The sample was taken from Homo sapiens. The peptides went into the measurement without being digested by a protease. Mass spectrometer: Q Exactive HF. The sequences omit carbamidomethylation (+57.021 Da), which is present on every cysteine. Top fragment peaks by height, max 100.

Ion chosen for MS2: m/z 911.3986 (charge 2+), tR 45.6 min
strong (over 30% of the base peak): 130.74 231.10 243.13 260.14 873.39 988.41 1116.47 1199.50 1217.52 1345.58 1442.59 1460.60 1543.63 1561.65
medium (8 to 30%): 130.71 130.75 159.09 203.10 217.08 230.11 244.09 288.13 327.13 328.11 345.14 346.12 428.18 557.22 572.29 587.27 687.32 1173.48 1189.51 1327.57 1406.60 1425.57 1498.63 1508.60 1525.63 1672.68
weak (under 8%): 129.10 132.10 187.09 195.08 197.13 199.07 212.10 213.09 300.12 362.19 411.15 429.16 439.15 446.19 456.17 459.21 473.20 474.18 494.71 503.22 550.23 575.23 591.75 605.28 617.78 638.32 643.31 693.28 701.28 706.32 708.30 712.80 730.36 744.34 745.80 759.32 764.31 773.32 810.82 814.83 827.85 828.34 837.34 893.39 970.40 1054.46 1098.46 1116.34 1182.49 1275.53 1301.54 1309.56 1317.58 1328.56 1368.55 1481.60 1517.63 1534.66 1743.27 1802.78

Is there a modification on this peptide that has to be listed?
No reportable modification.

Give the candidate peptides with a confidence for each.
TWQRDGEDQTQDTEL, probability 99%

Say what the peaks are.
132.10 = y1 | 362.19 = y3 | 605.28 = y5 | 706.32 = y6 | 1406.60 = y12 | 1534.66 = y13 | 288.13 = b2 | 572.29 = b4 | 687.32 = b5 | 744.34 = b6 | 873.39 = b7 | 988.41 = b8 | 494.71 = b8^2+ | 1116.47 = b9 | 1217.52 = b10 | 1345.58 = b11 | 1460.60 = b12 | 1561.65 = b13 | 243.13 = y2-H2O | 459.21 = y4-H2O | 587.27 = y5-H2O | 1517.63 = y13-NH3 | 759.32 = y13-NH3^2+ | 970.40 = b8-H2O | 1098.46 = b9-H2O | 550.23 = b9-NH3^2+ | 1199.50 = b10-H2O | 1327.57 = b11-H2O | 1328.56 = b11-NH3 | 1442.59 = b12-H2O | 1543.63 = b13-H2O | 1672.68 = b14-H2O | 837.34 = b14-NH3^2+ | 260.14 = a2 | 1317.58 = a11 | 199.07 = int(DT-H2O) | 203.10 = int(TE-CO) | 212.10 = int(QT-H2O) | 213.09 = int(TE-H2O) | 217.08 = int(DT) | 230.11 = int(QT) | 231.10 = int(TE) | 244.09 = int(DQ) | 327.13 = int(DQT-H2O) | 328.11 = int(DTE-H2O) | 345.14 = int(DQT) | 346.12 = int(DTE) | 446.19 = int(TQDT) | 473.20 = int(DQTQ) | 474.18 = int(EDQT) | 159.09 = Imm-W

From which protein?
HLA class I histocompatibility antigen, A alpha chain (HLA-A, P04439), residues 240 to 254 (not unique: other genes encoding it, 3).

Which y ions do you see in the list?
y1, y3, y5, y6, y12 and y13.